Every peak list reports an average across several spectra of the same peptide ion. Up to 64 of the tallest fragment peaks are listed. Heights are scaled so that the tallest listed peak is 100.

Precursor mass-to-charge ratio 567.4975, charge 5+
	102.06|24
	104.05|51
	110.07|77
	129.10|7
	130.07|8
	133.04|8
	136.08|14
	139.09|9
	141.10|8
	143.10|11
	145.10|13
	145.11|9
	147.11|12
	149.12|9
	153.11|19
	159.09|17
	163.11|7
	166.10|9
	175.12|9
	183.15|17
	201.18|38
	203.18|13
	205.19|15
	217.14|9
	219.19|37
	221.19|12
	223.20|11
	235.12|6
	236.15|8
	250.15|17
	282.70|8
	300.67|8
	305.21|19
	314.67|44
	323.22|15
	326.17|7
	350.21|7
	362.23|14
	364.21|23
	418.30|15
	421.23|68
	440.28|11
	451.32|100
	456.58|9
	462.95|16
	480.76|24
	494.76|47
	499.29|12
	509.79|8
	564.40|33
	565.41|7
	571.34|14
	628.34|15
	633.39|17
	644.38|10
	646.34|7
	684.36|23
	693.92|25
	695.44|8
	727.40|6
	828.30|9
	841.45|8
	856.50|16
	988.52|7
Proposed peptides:
1. (+304.21)-GHEVNFIC(+57.02)ADDAHGTPIMLK(+304.21): 0.90
Formula: C110[13C]14H197N33[15N]2O36S2
Theoretical neutral mass: 2832.4512 Da
Matched intensity: 51%
Cleavages seen: 9 of 19
Protein's organism: Escherichia coli
Order not fixed by the main ion series: I7-I17
Assignments: 102.06 imm E; 104.05 imm M; 110.07 imm H; 133.04 imm C(cam); 250.15 b2++; 282.70 y2++; 305.21 cleaved tag; 314.67 b3++; 362.23 b1; 364.21 b4++; 421.23 b5++; 451.32 y1; 494.76 b6++; 499.29 b2; 564.40 y2; 565.41 y2 iso1; 628.34 b3; 695.44 y3; 727.40 b4; 841.45 b5; 988.52 b6

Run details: The specimen is from Escherichia coli. For these spectra the fragmentation method was HCD.